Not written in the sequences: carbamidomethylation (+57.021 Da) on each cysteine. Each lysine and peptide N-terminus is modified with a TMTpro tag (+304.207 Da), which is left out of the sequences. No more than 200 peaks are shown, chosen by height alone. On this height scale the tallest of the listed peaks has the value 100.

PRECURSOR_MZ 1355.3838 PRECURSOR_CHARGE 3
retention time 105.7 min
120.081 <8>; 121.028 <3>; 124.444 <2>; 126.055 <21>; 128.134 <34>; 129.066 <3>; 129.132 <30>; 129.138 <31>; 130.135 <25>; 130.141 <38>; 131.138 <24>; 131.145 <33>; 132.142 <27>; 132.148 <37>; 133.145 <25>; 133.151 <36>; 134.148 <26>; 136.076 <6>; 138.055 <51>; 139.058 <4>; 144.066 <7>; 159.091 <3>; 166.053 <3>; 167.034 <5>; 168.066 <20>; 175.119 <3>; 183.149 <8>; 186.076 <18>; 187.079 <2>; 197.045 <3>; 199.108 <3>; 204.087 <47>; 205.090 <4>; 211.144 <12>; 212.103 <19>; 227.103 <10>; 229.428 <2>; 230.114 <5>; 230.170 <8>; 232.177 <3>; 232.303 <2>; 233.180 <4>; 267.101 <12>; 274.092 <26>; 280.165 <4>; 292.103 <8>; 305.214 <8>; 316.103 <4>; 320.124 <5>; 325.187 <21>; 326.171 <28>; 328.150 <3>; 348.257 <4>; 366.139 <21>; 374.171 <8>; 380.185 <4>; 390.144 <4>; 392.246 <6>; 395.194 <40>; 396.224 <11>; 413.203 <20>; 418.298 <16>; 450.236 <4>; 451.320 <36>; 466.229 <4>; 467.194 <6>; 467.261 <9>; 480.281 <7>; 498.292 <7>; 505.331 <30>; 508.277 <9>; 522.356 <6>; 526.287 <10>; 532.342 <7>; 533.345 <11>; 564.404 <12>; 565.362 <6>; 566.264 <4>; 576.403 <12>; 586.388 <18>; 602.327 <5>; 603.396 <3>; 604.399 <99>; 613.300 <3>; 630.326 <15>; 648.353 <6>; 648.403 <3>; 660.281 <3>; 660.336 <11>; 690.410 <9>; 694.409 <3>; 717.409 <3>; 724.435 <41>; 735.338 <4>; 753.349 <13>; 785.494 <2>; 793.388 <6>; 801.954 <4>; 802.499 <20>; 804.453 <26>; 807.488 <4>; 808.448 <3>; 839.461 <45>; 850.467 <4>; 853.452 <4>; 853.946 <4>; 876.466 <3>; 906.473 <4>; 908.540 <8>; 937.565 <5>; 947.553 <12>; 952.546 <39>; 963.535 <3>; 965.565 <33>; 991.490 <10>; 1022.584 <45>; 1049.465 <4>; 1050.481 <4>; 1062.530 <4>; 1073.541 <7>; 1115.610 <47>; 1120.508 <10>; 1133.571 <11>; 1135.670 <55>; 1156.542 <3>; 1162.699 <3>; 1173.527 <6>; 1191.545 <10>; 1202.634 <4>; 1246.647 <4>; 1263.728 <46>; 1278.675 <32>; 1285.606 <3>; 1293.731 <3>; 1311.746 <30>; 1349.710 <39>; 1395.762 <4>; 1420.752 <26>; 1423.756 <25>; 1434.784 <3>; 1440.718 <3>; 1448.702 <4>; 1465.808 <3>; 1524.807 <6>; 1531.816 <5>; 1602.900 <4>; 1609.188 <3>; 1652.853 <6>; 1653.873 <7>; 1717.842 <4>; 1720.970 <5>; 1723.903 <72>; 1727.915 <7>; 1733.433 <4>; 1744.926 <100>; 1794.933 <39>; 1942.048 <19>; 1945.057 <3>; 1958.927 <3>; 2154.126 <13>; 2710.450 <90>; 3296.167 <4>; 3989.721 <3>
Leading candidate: LSVPTYGLQCTQAAPLDSIPNLAAYYIDCIK
Est. probability: 0.99
Lower-ranked matches: none found
Mods: only the fixed ones
Monoisotopic mass: 4063.1296 Da
Precursor error: +0.0 ppm
Matched intensity: 64%
Bond coverage: 24 of 30
Organism: Rattus norvegicus
Measured neutral mass: 4063.130 Da
Order not fixed by the main ion series: P4-T5, P15-D17, S18-I19, P20-L22
Peaks accounted for: 128.134 tag reporter | 129.132 tag reporter | 129.138 tag reporter | 130.135 tag reporter | 130.141 tag reporter | 131.138 tag reporter | 131.145 tag reporter | 132.142 tag reporter | 132.148 tag reporter | 133.145 tag reporter | 133.151 tag reporter | 134.148 tag reporter | 136.076 immonium Y | 183.149 internal PL-CO | 199.108 internal PT | 211.144 internal PL | 212.103 internal PN | 230.114 internal TQ | 305.214 tag ion | 325.187 internal IPN | 326.171 internal PLD | 390.144 internal QCT | 396.224 internal PNLA | 413.203 internal PLDS | 418.298 b1 | 451.320 y1 | 467.261 internal PNLAA | 505.331 b2 | 526.287 internal PLDSI | 564.404 y2 | 576.403 a3 | 586.388 b3-H2O | 604.399 b3 | 630.326 internal PNLAAY | 660.336 internal PTYGLQ | 724.435 y3 | 802.499 b5 | 839.461 y4 | 937.565 a6 | 947.553 b6-H2O | 952.546 y5 | 965.565 b6 | 1022.584 b7 | 1115.610 y6 | 1135.670 b8 | 1263.728 b9 | 1278.675 y7 | 1349.710 y8 | 1395.762 a10 | 1420.752 y9 | 1423.756 b10 | 1524.807 b11 | 1652.853 b12 | 1723.903 b13 | 1727.915 y12-NH3 | 1744.926 y12 | 1794.933 b14 | 1945.057 y14

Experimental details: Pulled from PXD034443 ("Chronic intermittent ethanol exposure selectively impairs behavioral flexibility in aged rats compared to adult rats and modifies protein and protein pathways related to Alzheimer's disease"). This sample is of Rattus norvegicus origin. Enzyme: trypsin. The experiment used Q Exactive HF as its mass spectrometer.